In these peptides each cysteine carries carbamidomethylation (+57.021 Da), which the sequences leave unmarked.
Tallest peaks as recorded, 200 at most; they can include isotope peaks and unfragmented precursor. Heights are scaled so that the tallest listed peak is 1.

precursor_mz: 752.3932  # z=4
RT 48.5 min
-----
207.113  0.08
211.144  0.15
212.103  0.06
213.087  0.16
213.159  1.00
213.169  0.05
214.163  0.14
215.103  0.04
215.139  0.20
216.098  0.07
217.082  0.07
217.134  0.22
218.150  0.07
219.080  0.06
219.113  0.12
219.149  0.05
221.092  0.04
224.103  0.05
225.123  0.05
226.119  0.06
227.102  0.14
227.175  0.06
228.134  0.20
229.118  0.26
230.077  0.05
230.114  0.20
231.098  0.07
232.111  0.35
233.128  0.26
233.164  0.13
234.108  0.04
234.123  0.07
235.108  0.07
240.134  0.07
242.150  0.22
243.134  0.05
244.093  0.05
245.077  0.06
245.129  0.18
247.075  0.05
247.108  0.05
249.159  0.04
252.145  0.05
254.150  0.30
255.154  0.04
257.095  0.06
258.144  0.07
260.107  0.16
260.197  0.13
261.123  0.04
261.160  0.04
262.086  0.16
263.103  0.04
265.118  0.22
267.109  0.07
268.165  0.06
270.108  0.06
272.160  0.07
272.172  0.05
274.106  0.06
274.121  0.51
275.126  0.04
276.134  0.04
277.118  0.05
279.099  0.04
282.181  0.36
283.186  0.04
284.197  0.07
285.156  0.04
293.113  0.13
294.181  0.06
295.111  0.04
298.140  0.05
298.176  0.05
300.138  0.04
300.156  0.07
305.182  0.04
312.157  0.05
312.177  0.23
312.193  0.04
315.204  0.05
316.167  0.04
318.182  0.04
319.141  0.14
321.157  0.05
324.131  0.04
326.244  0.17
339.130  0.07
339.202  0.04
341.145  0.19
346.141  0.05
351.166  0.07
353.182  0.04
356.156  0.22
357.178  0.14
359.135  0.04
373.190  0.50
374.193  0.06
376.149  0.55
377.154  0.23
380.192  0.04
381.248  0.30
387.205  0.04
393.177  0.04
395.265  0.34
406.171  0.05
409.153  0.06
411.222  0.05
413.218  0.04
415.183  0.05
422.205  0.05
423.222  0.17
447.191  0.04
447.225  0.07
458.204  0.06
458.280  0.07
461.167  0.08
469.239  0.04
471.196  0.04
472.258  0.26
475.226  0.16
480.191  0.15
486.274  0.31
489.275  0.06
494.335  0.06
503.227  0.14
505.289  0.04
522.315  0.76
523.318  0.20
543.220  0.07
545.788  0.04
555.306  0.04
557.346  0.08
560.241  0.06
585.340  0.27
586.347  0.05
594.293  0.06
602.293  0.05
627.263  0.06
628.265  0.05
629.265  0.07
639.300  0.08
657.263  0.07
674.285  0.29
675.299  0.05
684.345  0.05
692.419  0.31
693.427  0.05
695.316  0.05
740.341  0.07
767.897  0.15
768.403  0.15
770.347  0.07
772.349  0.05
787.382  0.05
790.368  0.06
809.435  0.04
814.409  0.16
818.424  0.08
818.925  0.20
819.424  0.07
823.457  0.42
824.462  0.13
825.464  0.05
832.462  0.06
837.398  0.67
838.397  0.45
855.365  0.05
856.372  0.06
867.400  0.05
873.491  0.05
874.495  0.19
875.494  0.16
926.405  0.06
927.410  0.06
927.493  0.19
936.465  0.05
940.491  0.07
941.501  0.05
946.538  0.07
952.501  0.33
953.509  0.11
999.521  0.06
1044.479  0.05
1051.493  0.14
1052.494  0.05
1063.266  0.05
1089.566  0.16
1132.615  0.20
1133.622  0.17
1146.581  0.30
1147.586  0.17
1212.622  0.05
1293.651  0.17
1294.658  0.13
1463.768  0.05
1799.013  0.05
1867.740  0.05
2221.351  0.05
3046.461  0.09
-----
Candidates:
1. LVICVPSGNFGNITAGLFGHEMGLPIHR - 99%
PTMs: only the fixed ones
Molecular formula: C135H212N38O36S2
Calculated monoisotopic mass: 3005.5368 Da
Marked peaks: 212.103 [internal-TAG-H2O], 213.159 [b2], 214.163 [b2 isotope], 230.114 [internal-TAG], 242.150 [internal-AGL], 268.165 [internal-GLP], 285.156 [internal-GNI], 312.177 [y2], 318.182 [internal-GLF], 319.141 [internal-GNF], 324.131 [internal-GHE], 326.244 [b3], 356.156 [internal-PSGN], 373.190 [internal-VIC], 374.193 [internal-VIC isotope], 381.248 [internal-GLPI], 406.171 [internal-SGNF], 458.280 [a4], 471.196 [internal-FGHE], 472.258 [internal-VICV], 486.274 [b4], 503.227 [internal-PSGNF], 505.289 [y4-NH3], 522.315 [y4], 523.318 [y4 isotope], 557.346 [a5], 560.241 [internal-PSGNFG], 585.340 [b5], 586.347 [b5 isotope], 692.419 [y6], 693.427 [y6 isotope], 767.897 [y14++], 768.403 [y14++ isotope], 818.424 [y15++], 823.457 [y7], 824.462 [y7 isotope], 825.464 [y7 2nd isotope], 940.491 [b9], 941.501 [b9 isotope], 952.501 [y8], 953.509 [y8 isotope], 1089.566 [y9], 1146.581 [y10], 1147.586 [y10 isotope], 1293.651 [y11], 1294.658 [y11 isotope], 1463.768 [y13]

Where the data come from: Enzymatic digestion was performed using trypsin. For these measurements the instrument was Q Exactive and fragmentation was done by HCD.